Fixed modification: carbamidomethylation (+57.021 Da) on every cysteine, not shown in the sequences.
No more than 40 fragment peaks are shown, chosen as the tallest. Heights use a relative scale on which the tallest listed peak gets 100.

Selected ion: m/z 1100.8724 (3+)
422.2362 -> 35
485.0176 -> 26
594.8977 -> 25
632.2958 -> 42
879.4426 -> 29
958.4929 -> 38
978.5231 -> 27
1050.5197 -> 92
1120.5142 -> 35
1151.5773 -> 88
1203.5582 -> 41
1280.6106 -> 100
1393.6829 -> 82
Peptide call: VYTVTGERADEDTIDELIETGNSEQIFQK [0.60] / another sequence or form [0.40]
Measured neutral mass: 3299.595 Da
Peak annotations: 1280.6106 -> y(11), 1050.5197 -> y(9), 1151.5773 -> y(10), 1393.6829 -> y(12), 632.2958 -> y(11)-NH3^2, 1203.5582 -> b(11)-H2O, 422.2362 -> y(3), 879.4426 -> y(7)

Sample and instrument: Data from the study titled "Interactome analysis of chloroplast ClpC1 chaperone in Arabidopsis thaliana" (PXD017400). This one is from Arabidopsis thaliana. Proteolysis was carried out with trypsin. The instrument used was Q Exactive.